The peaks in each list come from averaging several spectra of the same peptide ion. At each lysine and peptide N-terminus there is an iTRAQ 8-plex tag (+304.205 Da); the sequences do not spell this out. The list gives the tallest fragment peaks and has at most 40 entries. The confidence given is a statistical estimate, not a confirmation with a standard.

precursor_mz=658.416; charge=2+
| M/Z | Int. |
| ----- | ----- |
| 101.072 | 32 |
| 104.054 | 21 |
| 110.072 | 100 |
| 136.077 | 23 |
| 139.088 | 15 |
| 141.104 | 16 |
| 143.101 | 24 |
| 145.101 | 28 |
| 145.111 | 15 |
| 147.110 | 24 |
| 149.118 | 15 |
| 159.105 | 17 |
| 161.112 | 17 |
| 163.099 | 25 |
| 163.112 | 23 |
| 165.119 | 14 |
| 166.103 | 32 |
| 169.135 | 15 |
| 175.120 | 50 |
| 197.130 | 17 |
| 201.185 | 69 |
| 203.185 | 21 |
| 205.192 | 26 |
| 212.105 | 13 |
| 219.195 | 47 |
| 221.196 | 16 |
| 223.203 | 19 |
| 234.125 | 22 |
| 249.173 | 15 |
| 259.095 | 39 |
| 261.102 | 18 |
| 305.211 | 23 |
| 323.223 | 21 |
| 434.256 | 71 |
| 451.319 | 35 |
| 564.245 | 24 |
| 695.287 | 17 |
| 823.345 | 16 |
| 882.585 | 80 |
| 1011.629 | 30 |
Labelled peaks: y1 (175.120), y8 (882.585), b1 (434.256), cleaved tag (305.211)
Proposed peptide: EPVLILTAR (probable, 90%)
Modifications: only the fixed ones
Elemental formula: C53[13C]7H106N15[15N]O16
Bonds covered: 2 of 8
Protein match: Transcriptional regulatory protein QseB (qseB, P52076)
Location: 73-81
Taxon: Escherichia coli
Stretches of unproven order: P2-A8

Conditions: Taxonomy: Escherichia coli. The peptide ions were fragmented by HCD.